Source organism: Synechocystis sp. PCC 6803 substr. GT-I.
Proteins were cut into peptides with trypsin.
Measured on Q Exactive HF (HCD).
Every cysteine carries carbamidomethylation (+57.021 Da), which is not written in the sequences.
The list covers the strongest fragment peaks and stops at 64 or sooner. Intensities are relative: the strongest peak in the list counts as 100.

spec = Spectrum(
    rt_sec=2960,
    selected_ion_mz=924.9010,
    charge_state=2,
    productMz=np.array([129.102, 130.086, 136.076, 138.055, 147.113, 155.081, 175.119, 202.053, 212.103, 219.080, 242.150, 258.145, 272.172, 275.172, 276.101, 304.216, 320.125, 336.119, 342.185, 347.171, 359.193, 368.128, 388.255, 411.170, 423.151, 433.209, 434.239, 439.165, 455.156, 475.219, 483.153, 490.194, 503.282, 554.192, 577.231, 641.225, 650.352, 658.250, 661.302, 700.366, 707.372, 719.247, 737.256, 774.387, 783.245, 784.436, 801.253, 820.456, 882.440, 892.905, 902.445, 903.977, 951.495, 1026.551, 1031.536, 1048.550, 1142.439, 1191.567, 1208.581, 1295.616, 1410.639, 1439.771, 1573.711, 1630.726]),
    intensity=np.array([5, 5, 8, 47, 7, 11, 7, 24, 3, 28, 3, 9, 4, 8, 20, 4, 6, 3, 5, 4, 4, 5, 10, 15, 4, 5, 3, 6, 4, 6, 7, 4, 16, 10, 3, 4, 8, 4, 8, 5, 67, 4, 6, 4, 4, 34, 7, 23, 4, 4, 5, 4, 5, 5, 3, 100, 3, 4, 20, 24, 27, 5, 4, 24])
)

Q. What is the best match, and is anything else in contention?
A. AM(ox)GYDSCPMIGFDLQK - 99%

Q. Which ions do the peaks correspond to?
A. y1-H2O (129.102), y1-NH3 (130.086), imm(Y) (136.076), y1 (147.113), b2-CH4SO (155.081), b3-CH4SO (212.103), b2 (219.080), int. LQ (242.150), y2-NH3 (258.145), y2 (275.172), b3 (276.101), int. GFD (320.125), int. GYD (336.119), int. PMI (342.185), int. M(ox)GY (368.128), y3 (388.255), a4 (411.170), int. GYDS (423.151), int. IGFD (433.209), b4 (439.165), int. M(ox)GYD (483.153), b5-CH4SO (490.194), y4 (503.282), b5 (554.192), b6 (641.225), y5 (650.352), int. PMIGFD (661.302), y6 (707.372), b7-CH4SO (737.256), b7-H2O (783.245), b7 (801.253), y7 (820.456), p-CH4SO^2 (892.905), y8 (951.495), y9 (1048.550), b10 (1142.439), y10 (1208.581), y11 (1295.616), y12 (1410.639), y13 (1573.711), y14 (1630.726)

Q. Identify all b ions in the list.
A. b2, b3, b4, b5, b6, b7 and b10.

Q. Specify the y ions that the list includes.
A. y1, y2, y3, y4, y5, y6, y7, y8, y9, y10, y11, y12, y13 and y14.